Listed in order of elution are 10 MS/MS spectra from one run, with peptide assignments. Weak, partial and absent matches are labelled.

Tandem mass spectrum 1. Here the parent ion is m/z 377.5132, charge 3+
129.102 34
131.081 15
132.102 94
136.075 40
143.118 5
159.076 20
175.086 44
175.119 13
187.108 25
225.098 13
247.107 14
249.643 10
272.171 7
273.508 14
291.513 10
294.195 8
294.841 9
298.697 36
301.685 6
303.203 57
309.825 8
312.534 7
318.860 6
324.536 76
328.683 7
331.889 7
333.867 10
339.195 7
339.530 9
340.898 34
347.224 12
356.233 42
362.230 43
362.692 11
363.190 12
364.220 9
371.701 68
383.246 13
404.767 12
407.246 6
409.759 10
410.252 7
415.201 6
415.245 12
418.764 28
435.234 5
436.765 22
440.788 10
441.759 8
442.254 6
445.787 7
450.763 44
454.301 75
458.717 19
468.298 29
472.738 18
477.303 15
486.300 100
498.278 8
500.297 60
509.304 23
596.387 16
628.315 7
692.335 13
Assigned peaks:
| m/z | ion |
|---|---|
| 175.119 | y1 +R |
| 272.171 | y2 +P |
| 435.234 | y3 +Y |
| 692.335 | y5 +QE |
| 415.201 | y6++ +H |
| 458.717 | y7++ +S |
| 187.108 | a2 |
| 136.075 | Imm-Y |
Rank 1: DVSHQEYPR, 0.90
Mods: none | Protein: HMG box-containing protein 1 (HBP1, O60381) | Protein positions: 80-88 | Organism: Homo sapiens | Order not fixed by the main ion series: D1-V2, Q5-E6

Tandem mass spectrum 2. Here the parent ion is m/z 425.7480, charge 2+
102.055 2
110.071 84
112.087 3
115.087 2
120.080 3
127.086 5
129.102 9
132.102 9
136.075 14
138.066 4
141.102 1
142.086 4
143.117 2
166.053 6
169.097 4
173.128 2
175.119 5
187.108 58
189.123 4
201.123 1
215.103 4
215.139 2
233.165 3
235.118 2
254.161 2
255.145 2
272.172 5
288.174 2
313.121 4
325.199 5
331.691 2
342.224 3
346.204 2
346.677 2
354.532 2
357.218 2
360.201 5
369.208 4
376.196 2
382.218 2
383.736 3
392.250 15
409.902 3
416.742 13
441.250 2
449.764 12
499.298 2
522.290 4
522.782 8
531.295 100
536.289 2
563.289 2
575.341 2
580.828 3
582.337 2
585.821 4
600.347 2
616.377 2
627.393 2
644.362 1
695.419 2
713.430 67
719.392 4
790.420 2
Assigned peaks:
| m/z | ion |
|---|---|
| 132.102 | y1 +L |
| 189.123 | y2 +G |
| 616.377 | y6 |
| 713.430 | y7 +P |
| 357.218 | y7++ |
| 235.118 | b2 +HP |
| 575.341 | b5 +RIA |
| 288.174 | b5++ |
| 331.691 | b6++ +S |
| 719.392 | b7 +G |
| 360.201 | b7++ |
| 695.419 | y7-H2O |
| 644.362 | b6-H2O |
| 416.742 | parent-H2O++ |
| 582.337 | int. PRIASG |
| 110.071 | Imm-H |
| 112.087 | Imm-R-NH3 |
Rank 1: HPRIASGL, 0.70; other, 0.30

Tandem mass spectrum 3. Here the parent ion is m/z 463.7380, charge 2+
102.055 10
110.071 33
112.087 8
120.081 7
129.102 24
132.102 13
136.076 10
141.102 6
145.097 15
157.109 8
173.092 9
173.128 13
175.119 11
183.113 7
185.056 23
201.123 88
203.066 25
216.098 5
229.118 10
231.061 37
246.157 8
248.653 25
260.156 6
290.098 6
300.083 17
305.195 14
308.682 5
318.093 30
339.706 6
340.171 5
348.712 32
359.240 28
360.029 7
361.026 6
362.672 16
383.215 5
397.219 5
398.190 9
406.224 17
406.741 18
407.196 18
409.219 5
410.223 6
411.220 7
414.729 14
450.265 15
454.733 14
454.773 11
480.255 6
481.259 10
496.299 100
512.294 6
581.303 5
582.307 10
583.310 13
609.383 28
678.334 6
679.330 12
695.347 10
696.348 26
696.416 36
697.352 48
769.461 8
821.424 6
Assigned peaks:
| m/z | ion |
|---|---|
| 132.102 | y1 +L |
| 359.240 | y3 +RA |
| 496.299 | y4 +H |
| 248.653 | y4++ |
| 609.383 | y5 +L |
| 305.195 | y5++ |
| 696.416 | y6 +S |
| 348.712 | y6++ |
| 406.224 | y7++ +D |
| 231.061 | b2 +DD |
| 318.093 | b3 +S |
| 362.672 | b6++ +LHR |
| 398.190 | b7++ +A |
| 339.706 | y6-H2O++ |
| 397.219 | y7-H2O++ |
| 300.083 | b3-H2O |
| 203.066 | a2 |
| 290.098 | a3 |
| 454.733 | parent-H2O++ |
| 173.128 | int. SL-CO |
| 183.113 | int. SL-H2O |
| 201.123 | int. SL |
| 110.071 | Imm-H |
| 112.087 | Imm-R-NH3 |
Rank 1: DDSLHRAL, 0.95
Mods: none | Protein: Partitioning defective 6 homolog alpha (PARD6A, Q9NPB6) | Protein positions: 74-81 | Organism: Homo sapiens | Order not fixed by the main ion series: none

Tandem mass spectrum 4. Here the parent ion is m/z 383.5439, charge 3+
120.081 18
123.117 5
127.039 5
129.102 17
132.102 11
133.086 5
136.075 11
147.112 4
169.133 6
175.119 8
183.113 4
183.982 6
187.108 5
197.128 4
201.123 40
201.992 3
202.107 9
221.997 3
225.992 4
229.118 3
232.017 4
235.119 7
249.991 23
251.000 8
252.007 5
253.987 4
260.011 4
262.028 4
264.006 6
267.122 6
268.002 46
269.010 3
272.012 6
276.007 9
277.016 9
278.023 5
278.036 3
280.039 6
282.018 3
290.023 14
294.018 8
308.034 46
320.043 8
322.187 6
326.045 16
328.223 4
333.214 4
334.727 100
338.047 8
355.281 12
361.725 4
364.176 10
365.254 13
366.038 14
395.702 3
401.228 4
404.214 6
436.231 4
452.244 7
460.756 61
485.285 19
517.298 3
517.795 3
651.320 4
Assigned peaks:
| m/z | ion |
|---|---|
| 175.119 | y1 +R |
| 322.187 | y2 +F |
| 436.231 | y3 +N |
| 651.320 | y5 +NT |
| 404.214 | y6++ +R |
| 460.756 | y7++ +L |
| 517.298 | y8++ +L |
| 229.118 | b2 +DL |
| 395.702 | y6-NH3++ |
| 452.244 | y7-NH3++ |
| 201.123 | a2 |
| 485.285 | int. LRNT |
| 120.081 | Imm-F |
| 517.795 | y8++ isotope |
Rank 1: DLLRNTNFR, 0.99
Mods: none | Protein: Dual specificity tyrosine-phosphorylation-regulated kinase 1A (DYRK1A, Q13627) | Protein positions: 247-255 | Organism: Homo sapiens | Order not fixed by the main ion series: N5-T6

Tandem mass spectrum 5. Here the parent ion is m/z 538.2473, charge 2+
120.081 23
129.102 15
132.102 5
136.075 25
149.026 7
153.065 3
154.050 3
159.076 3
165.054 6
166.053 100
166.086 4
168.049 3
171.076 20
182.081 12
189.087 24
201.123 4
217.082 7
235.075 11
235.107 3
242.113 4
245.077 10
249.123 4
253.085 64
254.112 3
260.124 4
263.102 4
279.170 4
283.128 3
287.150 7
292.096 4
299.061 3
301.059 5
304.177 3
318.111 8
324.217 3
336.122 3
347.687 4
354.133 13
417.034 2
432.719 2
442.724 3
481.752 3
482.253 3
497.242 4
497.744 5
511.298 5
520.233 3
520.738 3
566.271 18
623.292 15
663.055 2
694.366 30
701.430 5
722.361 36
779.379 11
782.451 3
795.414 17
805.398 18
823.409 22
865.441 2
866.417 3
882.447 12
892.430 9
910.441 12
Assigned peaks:
| m/z | ion |
|---|---|
| 166.053 | y1 +M[Oxidation] |
| 253.085 | y2 +S |
| 354.133 | y3 +T |
| 304.177 | b2 +FR |
| 566.271 | b4 +FD |
| 623.292 | b5 +G |
| 722.361 | b6 +V |
| 823.409 | b7 +T |
| 910.441 | b8 +S |
| 189.087 | y2-CH4SO |
| 235.075 | y2-H2O |
| 336.122 | y3-H2O |
| 287.150 | b2-NH3 |
| 805.398 | b7-H2O |
| 892.430 | b8-H2O |
| 694.366 | a6 |
| 795.414 | a7 |
| 882.447 | a8 |
| 201.123 | int. VT |
| 235.107 | int. FD-CO |
| 263.102 | int. FD |
| 120.081 | Imm-F |
Rank 1: FRFDGVTSM[Oxidation], 0.95
Mods: oxidation on M9 | Protein: 1,4-alpha-glucan-branching enzyme (GBE1, Q04446) | Protein positions: 354-362 | Organism: Homo sapiens | Order not fixed by the main ion series: F1-R2, F3-D4

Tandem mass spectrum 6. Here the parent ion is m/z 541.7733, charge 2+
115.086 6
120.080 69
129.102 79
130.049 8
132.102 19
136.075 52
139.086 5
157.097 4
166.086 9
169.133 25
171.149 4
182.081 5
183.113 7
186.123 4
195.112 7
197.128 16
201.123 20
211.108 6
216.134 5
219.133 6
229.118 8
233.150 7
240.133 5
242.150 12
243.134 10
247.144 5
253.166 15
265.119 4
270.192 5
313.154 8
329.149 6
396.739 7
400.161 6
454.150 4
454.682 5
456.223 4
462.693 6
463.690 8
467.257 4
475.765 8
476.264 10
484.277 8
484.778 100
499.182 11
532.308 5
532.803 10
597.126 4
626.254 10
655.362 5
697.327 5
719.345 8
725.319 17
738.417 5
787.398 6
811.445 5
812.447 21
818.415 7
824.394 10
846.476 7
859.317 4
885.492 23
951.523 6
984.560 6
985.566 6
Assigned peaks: -
Rank 1: no peptide assigned

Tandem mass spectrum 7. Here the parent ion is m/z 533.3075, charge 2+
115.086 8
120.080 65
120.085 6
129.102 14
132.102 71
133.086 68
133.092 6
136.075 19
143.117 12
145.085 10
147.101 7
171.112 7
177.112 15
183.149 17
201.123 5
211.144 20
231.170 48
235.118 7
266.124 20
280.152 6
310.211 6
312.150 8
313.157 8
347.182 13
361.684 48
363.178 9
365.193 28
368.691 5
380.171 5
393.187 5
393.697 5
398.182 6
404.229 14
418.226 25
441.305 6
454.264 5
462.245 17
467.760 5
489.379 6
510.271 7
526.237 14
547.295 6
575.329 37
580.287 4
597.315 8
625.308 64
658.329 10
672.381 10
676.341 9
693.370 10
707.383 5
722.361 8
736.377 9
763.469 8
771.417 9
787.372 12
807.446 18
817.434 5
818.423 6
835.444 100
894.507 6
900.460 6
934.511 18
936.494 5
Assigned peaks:
| m/z | ion |
|---|---|
| 132.102 | y1 +L |
| 231.170 | y2 +V |
| 441.305 | y4 +PL |
| 398.182 | b3 +YPH |
| 526.237 | b4 +Q |
| 625.308 | b5 +V |
| 313.157 | b5++ |
| 722.361 | b6 +P |
| 361.684 | b6++ |
| 835.444 | b7 +L |
| 418.226 | b7++ |
| 934.511 | b8 +V |
| 467.760 | b8++ |
| 380.171 | b3-H2O |
| 817.434 | b7-H2O |
| 818.423 | b7-NH3 |
| 597.315 | a5 |
| 807.446 | a7 |
| 183.149 | int. PL-CO |
| 211.144 | int. PL |
| 235.118 | int. PH |
| 266.124 | int. HQ |
| 310.211 | int. VPL |
| 363.178 | int. PHQ |
| 365.193 | int. HQV |
| 462.245 | int. PHQV |
| 672.381 | int. PHQVPL |
| 136.075 | Imm-Y |
Rank 1: YPHQVPLVL, 0.90
Mods: none | Protein: Proteasome activator complex subunit 4 (PSME4, Q14997) | Protein positions: 1635-1643 | Organism: Homo sapiens | Order not fixed by the main ion series: Y1-H3

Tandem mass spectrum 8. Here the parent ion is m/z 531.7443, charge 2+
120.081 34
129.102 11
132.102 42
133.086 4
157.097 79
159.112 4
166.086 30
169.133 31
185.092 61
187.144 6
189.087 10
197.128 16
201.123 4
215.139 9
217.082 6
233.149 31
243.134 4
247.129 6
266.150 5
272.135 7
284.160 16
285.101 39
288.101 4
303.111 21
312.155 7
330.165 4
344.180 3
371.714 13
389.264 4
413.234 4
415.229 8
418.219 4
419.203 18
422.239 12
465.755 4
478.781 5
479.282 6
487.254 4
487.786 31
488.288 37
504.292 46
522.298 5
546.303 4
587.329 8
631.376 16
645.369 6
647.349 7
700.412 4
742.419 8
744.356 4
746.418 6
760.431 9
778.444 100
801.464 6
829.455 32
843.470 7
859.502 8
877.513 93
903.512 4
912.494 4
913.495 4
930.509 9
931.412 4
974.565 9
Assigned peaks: -
Rank 1: no reliable match
Part of the spectrum fits: SPVFRLETL, 2+, precursor 531.30. Ions: y1 132.102, b2 185.092, y2 233.149, b3 284.160, b5 587.329, y5 631.376, b6 700.412, y6 778.444, b7 829.455, y7 877.513, b8 930.509, y8 974.565

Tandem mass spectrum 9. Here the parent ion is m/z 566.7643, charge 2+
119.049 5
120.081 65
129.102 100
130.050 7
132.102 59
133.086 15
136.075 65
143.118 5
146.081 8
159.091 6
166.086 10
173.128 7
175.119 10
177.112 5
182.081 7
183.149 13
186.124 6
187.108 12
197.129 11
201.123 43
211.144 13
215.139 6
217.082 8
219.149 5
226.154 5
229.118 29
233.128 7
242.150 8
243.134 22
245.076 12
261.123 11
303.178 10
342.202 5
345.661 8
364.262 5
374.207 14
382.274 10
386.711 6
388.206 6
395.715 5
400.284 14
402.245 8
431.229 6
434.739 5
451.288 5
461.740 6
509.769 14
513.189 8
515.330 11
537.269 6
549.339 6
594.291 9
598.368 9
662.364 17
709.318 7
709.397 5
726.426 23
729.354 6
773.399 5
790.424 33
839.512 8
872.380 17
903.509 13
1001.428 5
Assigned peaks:
| m/z | ion |
|---|---|
| 132.102 | y1 +L |
| 261.123 | b2 +YP |
| 374.207 | b3 +I |
| 537.269 | b4 +Y |
| 594.291 | b5 +G |
| 872.380 | b7 +YD |
| 1001.428 | b8 +E |
| 243.134 | y2-H2O |
| 233.128 | a2 |
| 431.229 | int. PIYG |
| 709.318 | int. PIYGYD |
| 136.075 | Imm-Y |
Rank 1: YPIYGYDEL, 0.90
Mods: none | Protein: Ubiquitin-associated protein 2 (UBAP2, Q5T6F2) | Protein positions: 820-828 | Organism: Homo sapiens | Order not fixed by the main ion series: Y1-P2, Y6-D7

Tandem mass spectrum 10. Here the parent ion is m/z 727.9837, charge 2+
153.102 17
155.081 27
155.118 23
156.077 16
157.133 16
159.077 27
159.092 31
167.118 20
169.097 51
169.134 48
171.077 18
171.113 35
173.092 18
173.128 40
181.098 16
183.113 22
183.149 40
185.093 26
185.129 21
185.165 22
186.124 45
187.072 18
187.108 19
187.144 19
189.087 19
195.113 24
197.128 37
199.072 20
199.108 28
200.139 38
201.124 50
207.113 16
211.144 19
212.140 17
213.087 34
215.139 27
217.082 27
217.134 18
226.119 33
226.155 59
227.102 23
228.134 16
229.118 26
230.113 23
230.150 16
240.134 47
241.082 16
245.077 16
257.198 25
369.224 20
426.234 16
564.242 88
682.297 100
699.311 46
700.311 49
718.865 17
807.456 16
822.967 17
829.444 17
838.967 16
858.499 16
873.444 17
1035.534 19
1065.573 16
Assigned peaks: -
Rank 1: no peptide assigned

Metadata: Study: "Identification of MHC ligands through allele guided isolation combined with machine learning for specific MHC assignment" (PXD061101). The sample under study is from Homo sapiens. The spectra come from peptides that were not subjected to protease digestion. Fragmentation: HCD; instrument: Q Exactive.